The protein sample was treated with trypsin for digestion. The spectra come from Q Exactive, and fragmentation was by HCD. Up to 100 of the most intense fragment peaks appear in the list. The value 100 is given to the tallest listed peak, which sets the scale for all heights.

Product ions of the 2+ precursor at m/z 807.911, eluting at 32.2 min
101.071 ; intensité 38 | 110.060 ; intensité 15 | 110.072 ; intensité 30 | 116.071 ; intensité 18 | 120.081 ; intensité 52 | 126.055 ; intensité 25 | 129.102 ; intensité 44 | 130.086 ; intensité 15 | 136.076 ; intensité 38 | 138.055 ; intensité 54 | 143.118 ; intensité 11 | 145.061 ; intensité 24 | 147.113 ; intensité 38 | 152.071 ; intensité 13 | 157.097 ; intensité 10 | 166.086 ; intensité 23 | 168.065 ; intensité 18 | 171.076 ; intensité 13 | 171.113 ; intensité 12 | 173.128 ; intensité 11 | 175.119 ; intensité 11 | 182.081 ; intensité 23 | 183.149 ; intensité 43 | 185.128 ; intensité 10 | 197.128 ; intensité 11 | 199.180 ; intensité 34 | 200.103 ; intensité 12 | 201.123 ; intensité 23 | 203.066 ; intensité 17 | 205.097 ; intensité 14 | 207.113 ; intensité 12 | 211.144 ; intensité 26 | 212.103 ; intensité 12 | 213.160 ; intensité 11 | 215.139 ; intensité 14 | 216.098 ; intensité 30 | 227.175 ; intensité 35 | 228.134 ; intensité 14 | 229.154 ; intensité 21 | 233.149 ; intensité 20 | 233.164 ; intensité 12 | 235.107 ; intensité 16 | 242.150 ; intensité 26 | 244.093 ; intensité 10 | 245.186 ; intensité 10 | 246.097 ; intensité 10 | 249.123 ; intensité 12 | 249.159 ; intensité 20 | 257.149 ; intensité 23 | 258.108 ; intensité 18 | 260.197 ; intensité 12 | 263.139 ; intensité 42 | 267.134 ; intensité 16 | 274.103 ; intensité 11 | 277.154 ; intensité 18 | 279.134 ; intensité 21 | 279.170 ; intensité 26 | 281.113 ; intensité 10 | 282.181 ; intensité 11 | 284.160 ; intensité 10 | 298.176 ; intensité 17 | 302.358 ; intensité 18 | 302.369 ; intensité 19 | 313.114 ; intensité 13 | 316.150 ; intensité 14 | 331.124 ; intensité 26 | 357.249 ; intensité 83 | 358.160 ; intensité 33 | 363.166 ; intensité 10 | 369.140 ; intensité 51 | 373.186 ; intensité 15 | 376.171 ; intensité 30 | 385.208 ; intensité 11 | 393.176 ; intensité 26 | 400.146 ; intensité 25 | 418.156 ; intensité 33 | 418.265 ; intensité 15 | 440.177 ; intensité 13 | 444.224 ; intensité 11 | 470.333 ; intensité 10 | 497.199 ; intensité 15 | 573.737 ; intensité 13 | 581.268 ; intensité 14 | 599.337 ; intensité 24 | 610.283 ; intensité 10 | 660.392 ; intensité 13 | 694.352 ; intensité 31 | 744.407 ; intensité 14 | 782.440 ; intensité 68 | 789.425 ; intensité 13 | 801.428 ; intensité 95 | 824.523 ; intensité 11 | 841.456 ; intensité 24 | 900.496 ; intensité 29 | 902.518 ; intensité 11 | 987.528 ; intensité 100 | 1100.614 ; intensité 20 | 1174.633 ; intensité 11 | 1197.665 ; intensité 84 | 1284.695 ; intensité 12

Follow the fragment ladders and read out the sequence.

The precursor is at m/z 807.911, its charge is 2+, and its neutral mass is 1613.807 Da.

In the y series, reading runs from the C-terminus and begins at water plus a proton (19.018):
y1 147.113: +128.095 = K
y2 260.197: +113.084 = L/I
y3 357.249: +97.052 = P
y4 470.333: +113.084 = L/I
y6 744.407: +274.074 = possibly C(+57.02) + N (order not shown)
y7 801.428: +57.021 = G
y8 900.496: +99.068 = V
y9 987.528: +87.032 = S
y10 1100.614: +113.086 = L/I
y11 1197.665: +97.051 = P
y12 1284.695: +87.030 = S
Step from the final y ion to the whole peptide (MH+): 330.12 = a gap of unknown composition

b series (read from the N-terminus; start 1.007, a proton):
b2 145.061: +144.054 = possibly G + S (order not shown)
b3 216.098: +71.037 = A
b4 331.124: +115.026 = D
b5 418.156: +87.032 = S

These steps get as far as [144.054 Da]ADSPLSVG[274.074 Da]LPLK, leaving the gaps open. Any L could be I.

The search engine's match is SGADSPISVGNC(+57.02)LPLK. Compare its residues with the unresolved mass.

The gap of 144.054 is SG, calculated 144.053.
The gap of 274.074 is NC(+57.02), calculated 274.074.
Peptide mass: 1613.808 Da (calculated).

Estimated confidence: confident
Ions assigned: 129.10 (y1-H2O) | 130.09 (y1-NH3) | 145.06 (b2) | 147.11 (y1) | 216.10 (b3) | 244.09 (internal GAD) | 260.20 (y2) | 274.10 (internal ADS) | 298.18 (internal SPI) | 313.11 (b4-H2O) | 331.12 (b4) | 357.25 (y3) | 385.21 (internal SPIS) | 400.15 (b5-H2O) | 418.16 (b5) | 470.33 (y4) | 497.20 (b6-H2O) | 599.34 (y11++) | 610.28 (b7-H2O) | 744.41 (y6) | 801.43 (y7) | 900.50 (y8) | 987.53 (y9) | 1100.61 (y10) | 1197.67 (y11) | 1284.70 (y12)